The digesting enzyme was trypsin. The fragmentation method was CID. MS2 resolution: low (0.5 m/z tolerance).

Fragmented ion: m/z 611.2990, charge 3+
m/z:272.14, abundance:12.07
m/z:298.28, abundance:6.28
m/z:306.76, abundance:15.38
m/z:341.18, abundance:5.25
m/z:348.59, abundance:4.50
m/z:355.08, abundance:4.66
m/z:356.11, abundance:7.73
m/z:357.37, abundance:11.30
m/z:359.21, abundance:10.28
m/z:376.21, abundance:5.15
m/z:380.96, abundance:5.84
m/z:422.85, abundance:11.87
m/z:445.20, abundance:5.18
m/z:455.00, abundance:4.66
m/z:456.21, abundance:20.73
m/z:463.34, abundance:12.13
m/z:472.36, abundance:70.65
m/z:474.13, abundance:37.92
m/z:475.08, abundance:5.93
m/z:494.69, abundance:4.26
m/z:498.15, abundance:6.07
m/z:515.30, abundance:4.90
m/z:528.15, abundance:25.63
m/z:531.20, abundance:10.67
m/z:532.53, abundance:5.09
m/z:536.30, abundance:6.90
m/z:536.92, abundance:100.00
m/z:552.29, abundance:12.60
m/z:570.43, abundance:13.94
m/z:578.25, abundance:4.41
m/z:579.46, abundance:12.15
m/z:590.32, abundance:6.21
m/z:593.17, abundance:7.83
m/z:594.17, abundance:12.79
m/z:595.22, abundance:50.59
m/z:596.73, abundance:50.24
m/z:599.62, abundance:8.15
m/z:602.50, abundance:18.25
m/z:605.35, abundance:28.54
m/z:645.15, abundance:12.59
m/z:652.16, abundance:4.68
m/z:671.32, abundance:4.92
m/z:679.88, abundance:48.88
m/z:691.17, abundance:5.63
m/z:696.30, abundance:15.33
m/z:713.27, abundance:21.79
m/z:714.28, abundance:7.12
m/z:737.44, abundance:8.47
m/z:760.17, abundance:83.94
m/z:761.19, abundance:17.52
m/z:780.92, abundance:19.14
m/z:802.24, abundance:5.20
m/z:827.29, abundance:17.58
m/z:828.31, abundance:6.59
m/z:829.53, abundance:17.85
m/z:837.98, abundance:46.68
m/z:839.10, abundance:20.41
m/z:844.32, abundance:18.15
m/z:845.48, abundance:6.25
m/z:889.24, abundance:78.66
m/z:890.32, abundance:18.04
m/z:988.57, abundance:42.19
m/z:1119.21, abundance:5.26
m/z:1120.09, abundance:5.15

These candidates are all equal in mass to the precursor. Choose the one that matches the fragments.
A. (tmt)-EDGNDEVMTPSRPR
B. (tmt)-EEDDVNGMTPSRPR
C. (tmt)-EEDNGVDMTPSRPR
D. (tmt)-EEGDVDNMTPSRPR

A, sequence (tmt)-EDGNDEVMTPSRPR. Ion types: b and y; matched: 22 for A, 13 for B, 13 for C and 14 for D.

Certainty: 0.99
Annotated peaks:
536.92 → y9++
760.17 → b5+
889.24 → b6+
472.36 → y8++
595.22 → y5-NH3+
679.88 → y12++
474.13 → b2+
605.35 → prec-H2O+++
528.15 → y9-NH3++ or y9-H2O++
713.27 → y6+
456.21 → b2-H2O+
780.92 → b12++
844.32 → y7+
890.32 → b6+ iso1
829.53 → b13++
827.29 → y7-NH3+
761.19 → b5+ iso1
306.76 → y5++
696.30 → y6-NH3+
594.17 → y10++
645.15 → b4+
463.34 → y8-H2O++
272.14 → y2+
422.85 → y7++
357.37 → y6++
531.20 → b3+
359.21 → b1+
737.44 → y13++
714.28 → y6+ iso1
828.31 → y7-NH3+ iso1
845.48 → y7+ iso1
498.15 → y4-NH3+
475.08 → b2+ iso1
515.30 → y4+
494.69 → b7++